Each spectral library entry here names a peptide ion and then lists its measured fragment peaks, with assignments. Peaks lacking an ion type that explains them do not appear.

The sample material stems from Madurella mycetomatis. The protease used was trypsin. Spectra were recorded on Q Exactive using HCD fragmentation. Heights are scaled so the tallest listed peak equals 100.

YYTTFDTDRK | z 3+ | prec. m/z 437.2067
147.113 : 16 y1
175.107 : 31 int TT-CO
185.092 : 23 int TT-H2O
203.103 : 13 int TT
263.103 : 15 int FD
286.188 : 18 y2-NH3
299.139 : 78 a2
303.214 : 50 y2
391.194 : 65 y6²⁺
418.242 : 14 y3
488.210 : 13 int DTDR
501.282 : 12 y4-H2O
519.289 : 95 y4
616.301 : 17 y5-H2O
634.315 : 100 y5
781.384 : 89 y6
882.434 : 34 y7
983.480 : 12 y8
Conf.: 0.99

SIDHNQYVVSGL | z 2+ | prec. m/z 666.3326
145.061 : 29 int SG
173.128 : 15 a2
187.108 : 26 int VS
189.123 : 50 y2
201.123 : 15 b2
252.109 : 11 int HN
253.093 : 14 int DH
276.155 : 30 y3
367.136 : 12 int DHN
453.209 : 19 b4
495.195 : 15 int DHNQ
567.250 : 34 b5
678.287 : 12 b6-NH3
695.310 : 100 b6
830.382 : 21 a7
858.374 : 74 b7
957.442 : 44 b8
Conf.: 0.99

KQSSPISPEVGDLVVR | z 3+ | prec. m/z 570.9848
158.092 : 12 y1-NH3
175.119 : 45 y1
183.149 : 61 int PI-CO
185.092 : 12 int SP
199.108 : 37 int PE-CO
211.144 : 37 int PI
227.102 : 53 int PE
257.161 : 14 b2
286.140 : 16 int EVG
298.176 : 24 int SPI
314.134 : 14 int SPE
326.172 : 12 int PEV
385.208 : 21 int SSPI
413.217 : 15 b4-H2O
431.226 : 24 b4
486.340 : 56 y4
601.365 : 23 y5
641.362 : 18 b6
658.388 : 100 y6
728.393 : 17 b7
757.457 : 71 y7
807.432 : 13 b8-H2O
868.489 : 12 y8-H2O
886.500 : 48 y8
983.550 : 40 y9
Conf.: 0.99

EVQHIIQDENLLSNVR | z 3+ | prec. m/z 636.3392
175.119 : 82 y1
201.124 : 41 a2
475.263 : 90 y4
476.225 : 26 b4-H2O
494.236 : 46 b4
588.347 : 100 y5
607.322 : 49 b5
701.431 : 23 y6
720.405 : 20 b6
815.470 : 28 y7
Conf.: 0.99

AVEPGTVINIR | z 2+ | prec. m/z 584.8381
143.118 : 60 a2
155.081 : 10 int PG
158.092 : 8 y1-NH3
159.077 : 7 int GT
171.113 : 30 b2
175.119 : 36 y1
201.124 : 6 int TV
228.134 : 12 int IN
238.118 : 6 int PGT-H2O
256.128 : 11 int PGT
288.203 : 9 y2
327.202 : 8 int VIN
355.196 : 8 int PGTV
402.245 : 17 y3
435.263 : 9 y8²⁺
515.330 : 41 y4
614.398 : 29 y5
715.444 : 17 y6
754.459 : 11 y7-H2O
772.465 : 55 y7
869.521 : 100 y8
980.545 : 9 y9-H2O
998.567 : 8 y9
Conf.: 0.99